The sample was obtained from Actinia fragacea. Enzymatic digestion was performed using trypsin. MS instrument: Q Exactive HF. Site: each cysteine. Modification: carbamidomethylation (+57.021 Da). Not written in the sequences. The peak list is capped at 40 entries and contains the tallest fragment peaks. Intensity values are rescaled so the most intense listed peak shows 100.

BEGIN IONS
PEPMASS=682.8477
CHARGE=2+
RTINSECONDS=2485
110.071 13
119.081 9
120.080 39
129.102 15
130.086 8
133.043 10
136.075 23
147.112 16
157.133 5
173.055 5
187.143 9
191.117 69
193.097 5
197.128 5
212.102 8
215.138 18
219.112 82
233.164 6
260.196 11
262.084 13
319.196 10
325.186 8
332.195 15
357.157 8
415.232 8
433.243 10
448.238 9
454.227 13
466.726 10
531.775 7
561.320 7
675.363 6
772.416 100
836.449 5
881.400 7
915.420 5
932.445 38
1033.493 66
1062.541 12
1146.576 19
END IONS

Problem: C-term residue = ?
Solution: The residue is lysine (K).

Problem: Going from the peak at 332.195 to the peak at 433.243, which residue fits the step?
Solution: Gap 101.048: threonine (T), residue mass 101.048.

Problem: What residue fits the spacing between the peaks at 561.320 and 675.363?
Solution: The difference is 114.043, which corresponds to asparagine (N), residue mass 114.043.

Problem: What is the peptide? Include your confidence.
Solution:
1) AFITCPNLETAK (confidence 99%)

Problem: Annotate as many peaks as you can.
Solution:
147.112  y1 +K
319.196  y3 +TA
448.238  y4 +E
561.320  y5 +L
675.363  y6 +N
772.416  y7 +P
932.445  y8 +C
466.726  y8^2
1033.493  y9 +T
1146.576  y10 +I
219.112  b2 +AF
332.195  b3 +I
433.243  b4 +T
129.102  y1-H2O
130.086  y1-NH3
915.420  y8-NH3
415.232  b4-H2O
191.117  a2
187.143  internal-IT-CO
197.128  internal-IT-H2O
212.102  internal-PN
215.138  internal-IT
262.084  internal-TC
325.186  internal-PNL
454.227  internal-PNLE
120.080  imm F
133.043  imm C(cam)

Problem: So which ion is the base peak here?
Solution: m/z 772.416: y7, the last 7 residues (PNLETAK), charge 1+.